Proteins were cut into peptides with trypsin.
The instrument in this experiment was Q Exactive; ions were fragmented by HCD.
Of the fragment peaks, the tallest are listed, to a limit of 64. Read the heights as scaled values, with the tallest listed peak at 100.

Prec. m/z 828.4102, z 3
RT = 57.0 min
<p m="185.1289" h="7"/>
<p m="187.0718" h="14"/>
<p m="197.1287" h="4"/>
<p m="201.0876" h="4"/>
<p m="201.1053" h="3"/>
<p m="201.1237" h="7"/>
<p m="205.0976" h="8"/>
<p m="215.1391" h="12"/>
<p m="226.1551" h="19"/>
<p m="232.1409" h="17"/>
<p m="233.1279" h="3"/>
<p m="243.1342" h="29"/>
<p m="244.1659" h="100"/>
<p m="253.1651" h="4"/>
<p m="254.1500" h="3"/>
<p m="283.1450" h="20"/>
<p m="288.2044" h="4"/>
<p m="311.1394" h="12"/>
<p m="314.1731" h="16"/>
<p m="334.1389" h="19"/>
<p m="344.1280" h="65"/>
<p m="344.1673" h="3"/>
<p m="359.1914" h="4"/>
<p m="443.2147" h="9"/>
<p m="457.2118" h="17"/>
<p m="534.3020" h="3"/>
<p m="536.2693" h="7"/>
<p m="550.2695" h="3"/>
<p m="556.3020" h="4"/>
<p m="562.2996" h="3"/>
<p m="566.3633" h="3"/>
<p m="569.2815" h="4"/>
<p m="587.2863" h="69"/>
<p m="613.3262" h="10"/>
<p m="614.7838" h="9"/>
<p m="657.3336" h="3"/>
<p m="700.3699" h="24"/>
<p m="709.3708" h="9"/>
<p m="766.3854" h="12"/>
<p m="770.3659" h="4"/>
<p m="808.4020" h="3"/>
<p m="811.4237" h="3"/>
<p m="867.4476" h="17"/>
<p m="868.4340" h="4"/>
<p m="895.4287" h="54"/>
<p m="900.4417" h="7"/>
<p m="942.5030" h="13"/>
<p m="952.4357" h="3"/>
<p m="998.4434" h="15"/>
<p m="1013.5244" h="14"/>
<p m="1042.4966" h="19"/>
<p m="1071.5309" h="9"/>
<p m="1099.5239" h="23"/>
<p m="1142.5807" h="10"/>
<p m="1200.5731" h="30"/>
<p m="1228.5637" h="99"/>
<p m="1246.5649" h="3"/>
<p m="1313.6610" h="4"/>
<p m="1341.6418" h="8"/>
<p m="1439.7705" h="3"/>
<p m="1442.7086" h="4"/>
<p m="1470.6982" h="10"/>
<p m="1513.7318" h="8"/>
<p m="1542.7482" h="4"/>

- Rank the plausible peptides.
  * IREYFGEFGEIEAIELPMDPK, 99%

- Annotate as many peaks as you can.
  185.1289 -> int(AI); 187.0718 -> int(GE); 201.0876 -> int(EA); 205.0976 -> int(FG); 215.1391 -> int(EI-CO); 226.1551 -> y2-H2O+; 243.1342 -> int(EI); 244.1659 -> y2+; 253.1651 -> b2-NH3+; 283.1450 -> int(YF-CO); 311.1394 -> int(YF); 314.1731 -> int(IEA); 334.1389 -> int(FGE); 344.1280 -> int(PMD); 359.1914 -> y3+; 443.2147 -> int(EIEA); 457.2118 -> int(LPMD); 534.3020 -> a4+; 550.2695 -> b9++; 562.2996 -> b4+; 569.2815 -> y5-H2O+; 587.2863 -> y5+; 614.7838 -> b10++; 700.3699 -> y6+; 709.3708 -> b5+; 766.3854 -> b6+; 895.4287 -> b7+; 942.5030 -> y8+; 1013.5244 -> y9+; 1042.4966 -> b8+; 1071.5309 -> a9+; 1099.5239 -> b9+; 1142.5807 -> y10+; 1200.5731 -> a10+; 1228.5637 -> b10+; 1313.6610 -> a11+; 1341.6418 -> b11+; 1470.6982 -> b12+

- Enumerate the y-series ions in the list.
  y2, y3, y5, y6, y8, y9 and y10.

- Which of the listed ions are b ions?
  b4, b5, b6, b7, b8, b9, b10, b11 and b12.

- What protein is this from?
  Heterogeneous nuclear ribonucleoprotein A/B (HNRNPAB, Q99729), residues 170 to 190.